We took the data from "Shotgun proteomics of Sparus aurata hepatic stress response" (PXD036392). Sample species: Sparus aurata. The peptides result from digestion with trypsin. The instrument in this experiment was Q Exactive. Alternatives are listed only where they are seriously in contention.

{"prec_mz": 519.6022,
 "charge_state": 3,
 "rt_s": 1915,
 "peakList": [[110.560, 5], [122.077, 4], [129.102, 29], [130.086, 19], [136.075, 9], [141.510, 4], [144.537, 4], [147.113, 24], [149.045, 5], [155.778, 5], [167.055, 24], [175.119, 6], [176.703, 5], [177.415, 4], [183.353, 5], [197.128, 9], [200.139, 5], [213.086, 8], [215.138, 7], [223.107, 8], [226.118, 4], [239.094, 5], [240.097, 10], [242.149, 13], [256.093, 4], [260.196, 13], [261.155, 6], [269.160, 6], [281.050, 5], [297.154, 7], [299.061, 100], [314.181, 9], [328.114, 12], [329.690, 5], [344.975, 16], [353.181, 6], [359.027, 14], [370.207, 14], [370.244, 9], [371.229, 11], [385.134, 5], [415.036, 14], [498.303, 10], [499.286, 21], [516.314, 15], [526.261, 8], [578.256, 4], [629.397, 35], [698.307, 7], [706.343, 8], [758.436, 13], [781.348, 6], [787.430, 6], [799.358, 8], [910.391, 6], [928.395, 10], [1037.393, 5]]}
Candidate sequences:
* KANPDDGTELQQLK, 99%
Precursor mass error: +0.4 ppm; Matched intensity: 48%; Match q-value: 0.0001
Interpreted peaks: y1 (147.11); y2 (260.20); y4 (516.31); y5 (629.40); y6 (758.44); b2 (200.14); b3 (314.18); b5 (526.26); b7 (698.31); b8 (799.36); b9 (928.40); y1-H2O (129.10); y1-NH3 (130.09); y3-H2O (370.24); y3-NH3 (371.23); y4-H2O (498.30); y4-NH3 (499.29); y13-NH3++ (706.34); b3-NH3 (297.15); b8-H2O (781.35); b9-H2O (910.39); int(PDD) (328.11); int(LQQ) (370.21); int(PDDG) (385.13)